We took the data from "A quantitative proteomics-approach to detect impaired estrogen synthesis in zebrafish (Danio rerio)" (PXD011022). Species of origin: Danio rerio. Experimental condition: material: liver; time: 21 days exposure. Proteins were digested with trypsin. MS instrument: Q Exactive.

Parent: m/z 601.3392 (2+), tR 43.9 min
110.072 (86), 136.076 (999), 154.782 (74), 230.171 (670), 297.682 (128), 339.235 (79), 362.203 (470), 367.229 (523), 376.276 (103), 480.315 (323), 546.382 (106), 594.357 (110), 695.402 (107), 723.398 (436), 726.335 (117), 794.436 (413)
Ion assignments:
  110.072 Imm-H
  136.076 Imm-Y
  230.171 whole tag
  339.235 a1
  362.203 b4++
  367.229 b1
  480.315 b2
  594.357 b3
  695.402 a4
  723.398 b4
  794.436 b5
Proposed peptides:
- [+229.1629]-HINEAIYL (prob. 0.98)
Modifications: a TMT 6/10/11-plex tag on the N-terminus | Chemical formula: C53[13C]4H89N12[15N]O15 | Theoretical neutral mass: 1200.6706 Da | Precursor mass error: -5.6 ppm | Intensity explained: 89% | Bonds covered: 5 of 7 | From protein: Cytochrome P450, family 2, subfamily P, polypeptide 9 (cyp2p9, Q5TZ85) | Residues: 208-215 | Organism: Danio rerio | Observed mass: 1200.664 Da | Termini: one end was not made by the enzyme | Residues whose order the peaks leave open: I6-L8